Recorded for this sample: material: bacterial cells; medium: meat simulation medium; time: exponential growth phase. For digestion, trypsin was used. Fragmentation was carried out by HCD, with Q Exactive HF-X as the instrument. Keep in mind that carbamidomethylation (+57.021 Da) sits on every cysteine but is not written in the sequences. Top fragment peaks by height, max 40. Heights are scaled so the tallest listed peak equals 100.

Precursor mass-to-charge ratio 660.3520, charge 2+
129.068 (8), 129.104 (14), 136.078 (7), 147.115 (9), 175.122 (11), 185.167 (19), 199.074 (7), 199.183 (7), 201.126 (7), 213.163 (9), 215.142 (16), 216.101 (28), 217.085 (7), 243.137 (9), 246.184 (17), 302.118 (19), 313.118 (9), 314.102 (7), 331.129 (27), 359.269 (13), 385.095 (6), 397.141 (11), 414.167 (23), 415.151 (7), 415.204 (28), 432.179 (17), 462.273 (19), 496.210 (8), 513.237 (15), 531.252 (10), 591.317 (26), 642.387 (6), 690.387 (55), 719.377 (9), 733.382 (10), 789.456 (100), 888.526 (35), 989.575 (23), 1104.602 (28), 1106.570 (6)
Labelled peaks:
y1+	175.122
b2-NH3+	199.074
int. TV	201.126
b2+	216.101
int. DT	217.085
b3-H2O+	313.118
b3-NH3+	314.102
b3+	331.129
b4-H2O+	414.167
b4-NH3+	415.151
b4+	432.179
y4+	462.273
b5-H2O+	513.237
b5+	531.252
y5+	591.317
y6+	690.387
y7+	789.456
y8+	888.526
y9+	989.575
y10+	1104.602
Candidate: TNDTVVVESISR (confidence 0.99)
Modified residues: none
Precursor mass error: +12.6 ppm
Bond coverage: 8 of 11
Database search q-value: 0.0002
Measured neutral mass: 1318.689 Da
Residues whose order the peaks leave open: T1-N2, S9-S11